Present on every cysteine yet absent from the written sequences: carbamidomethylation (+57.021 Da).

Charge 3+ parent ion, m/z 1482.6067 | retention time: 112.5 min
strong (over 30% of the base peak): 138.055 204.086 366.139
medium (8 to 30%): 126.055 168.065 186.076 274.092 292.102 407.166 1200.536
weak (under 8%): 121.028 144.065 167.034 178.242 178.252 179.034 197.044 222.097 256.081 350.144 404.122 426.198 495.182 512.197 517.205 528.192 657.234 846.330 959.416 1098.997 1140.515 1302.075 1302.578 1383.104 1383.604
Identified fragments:
204.086: HexNAc
138.055: HexNAc fragment
366.139: HexHexNAc
274.092: NeuAc-H2O
168.065: HexNAc-2H2O
186.076: HexNAc-H2O
1200.536: Y1^2+
292.102: NeuAc
144.065: HexNAc fragment
1302.578: Y2^2+ 13C
528.192: Hex2HexNAc
1098.997: Y0^2+
1383.604: Y3^2+ 13C
1302.075: Y2^2+
404.122: b3
959.416: b8
657.234: HexHexNAcNeuAc
517.205: b4
1383.104: Y3^2+
846.330: b7
512.197: HexHexNAcFuc
Putative IDs:
#1 DQCIVDDITYNVNDTFHK carrying about 2247 Da of N-glycan of unsettled composition, taking the precursor as the M+2 isotope peak - 90%

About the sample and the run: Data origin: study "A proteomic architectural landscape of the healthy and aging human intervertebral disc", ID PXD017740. The sample was sourced from Homo sapiens. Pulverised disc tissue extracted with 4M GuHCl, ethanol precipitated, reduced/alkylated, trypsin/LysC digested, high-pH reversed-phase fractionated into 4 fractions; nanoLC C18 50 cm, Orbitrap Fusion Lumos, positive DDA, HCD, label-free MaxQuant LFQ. The sample: material: intervertebral disc; extract: 4M guanidine hydrochloride extract, tryptic peptides; fraction: high pH reversed-phase fraction 2. The proteins had been digested by trypsin. Recorded with HCD fragmentation (instrument: Orbitrap Fusion Lumos).